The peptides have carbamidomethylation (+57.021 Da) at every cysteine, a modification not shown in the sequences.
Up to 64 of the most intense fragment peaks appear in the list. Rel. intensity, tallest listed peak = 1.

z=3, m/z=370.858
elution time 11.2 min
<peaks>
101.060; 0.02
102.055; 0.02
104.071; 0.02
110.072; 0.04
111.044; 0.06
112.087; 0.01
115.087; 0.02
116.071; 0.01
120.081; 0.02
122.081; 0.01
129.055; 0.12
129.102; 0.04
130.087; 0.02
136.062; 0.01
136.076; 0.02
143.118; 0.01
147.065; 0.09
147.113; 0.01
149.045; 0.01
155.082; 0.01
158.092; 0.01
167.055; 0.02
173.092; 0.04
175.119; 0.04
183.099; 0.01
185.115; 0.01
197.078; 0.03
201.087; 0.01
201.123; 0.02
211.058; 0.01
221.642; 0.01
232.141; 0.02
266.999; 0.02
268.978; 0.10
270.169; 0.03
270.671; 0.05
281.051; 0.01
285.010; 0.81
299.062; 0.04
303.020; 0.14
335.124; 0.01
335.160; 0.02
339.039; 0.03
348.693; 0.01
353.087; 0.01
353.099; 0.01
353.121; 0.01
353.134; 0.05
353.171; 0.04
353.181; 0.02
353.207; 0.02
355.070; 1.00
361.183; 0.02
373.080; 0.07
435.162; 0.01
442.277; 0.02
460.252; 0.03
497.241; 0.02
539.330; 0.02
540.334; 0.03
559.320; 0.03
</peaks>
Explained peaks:
175.12	y1
110.07	imm(H)
559.32	y5
460.25	y4
102.06	imm(E)
201.12	a2
232.14	y2
497.24	y9-H2O 2+
361.18	y3
158.09	y1-NH3
112.09	imm(R-NH3)
348.69	y6 2+
Suggested sequence: VEEGHVVEGR
Estimated confidence: 90%
Matched intensity: 8%
Bonds covered: 6 of 9
Source protein: Bifunctional inhibitor/plant lipid transfer protein/seed storage helical domain-containing protein (LOC123134356, A0A3B6PNU4)
Location: 94-103
Species: Triticum aestivum
Precursor neutral mass: 1109.552 Da
Order not shown by the fragments: V1-G4

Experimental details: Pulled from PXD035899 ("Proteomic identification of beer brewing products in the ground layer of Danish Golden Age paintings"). Canvas samples extracted in GuHCl/TCEP/CAA/Tris at 80°C, LysC then trypsin digestion, C18 stage-tip cleanup; nanoLC C18 77 min gradient, DDA on Q Exactive HF (pilot top12, main top10) or Q Exactive HF-X. Recorded for this sample: material: painting ground layer (canvas). Proteolysis: trypsin. Instrument: Q Exactive HF; fragmentation: HCD.